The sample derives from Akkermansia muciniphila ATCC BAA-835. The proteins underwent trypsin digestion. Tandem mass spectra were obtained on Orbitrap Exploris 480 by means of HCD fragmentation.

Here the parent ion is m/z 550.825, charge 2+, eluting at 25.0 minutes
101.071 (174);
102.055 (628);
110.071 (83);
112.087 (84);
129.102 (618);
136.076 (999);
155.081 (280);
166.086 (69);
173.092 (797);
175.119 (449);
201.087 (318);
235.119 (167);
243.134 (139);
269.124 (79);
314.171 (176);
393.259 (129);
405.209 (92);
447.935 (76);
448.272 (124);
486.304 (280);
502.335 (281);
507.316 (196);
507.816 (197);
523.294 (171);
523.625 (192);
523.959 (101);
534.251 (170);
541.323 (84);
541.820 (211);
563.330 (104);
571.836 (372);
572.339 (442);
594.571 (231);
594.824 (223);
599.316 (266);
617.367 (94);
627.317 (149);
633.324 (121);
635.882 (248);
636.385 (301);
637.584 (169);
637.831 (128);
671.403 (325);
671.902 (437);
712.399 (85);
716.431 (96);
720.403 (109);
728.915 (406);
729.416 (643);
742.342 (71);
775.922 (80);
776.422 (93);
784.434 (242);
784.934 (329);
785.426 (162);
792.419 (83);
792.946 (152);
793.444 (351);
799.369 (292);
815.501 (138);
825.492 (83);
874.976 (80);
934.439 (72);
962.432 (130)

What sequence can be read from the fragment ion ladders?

Given a precursor m/z of 550.825 and a charge of 2+, the neutral mass equals 1099.635 Da.

Series: y; read from: C-terminus; start: water plus a proton (19.018):
y1 175.119: +156.101 = R
y 502.335: +327.216 = a gap of unknown composition
y 617.367: +115.032 = D
y 716.431: +99.064 = V
y 815.501: +99.070 = V
Remaining mass between the last y ion and MH+: 285.14 = perhaps E + R, or V + W (order unknown)

Take a proton (1.007) as the start and read the b series from the N-terminus:
b 599.316: +598.309 = a gap of unknown composition
b 712.399: +113.083 = L/I
b 825.492: +113.093 = L/I
From the last b ion to the whole peptide (MH+, less water): 257.14 = perhaps E + K, or R + T (order unknown)

Joining the ladders at b 825.492 and y 175.119: 101.04 = T

Putting the steps together: [gap 285.14]VVDLLTR. This is not a full sequence. Any L could be I.

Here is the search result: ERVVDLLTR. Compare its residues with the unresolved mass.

285.14: ER, 285.144 by calculation
Its calculated mass is 1099.635 Da, and the precursor gives 1099.635.

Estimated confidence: 99%
Fragment ions:
mz,ion
175.119,y1
502.335,y4
617.367,y5
716.431,y6
815.501,y7
486.304,y8^2
599.316,b5
712.399,b6
825.492,b7
269.124,b2-NH3
102.055,a1
541.820,precursor-H2O^2
112.087,imm. R-NH3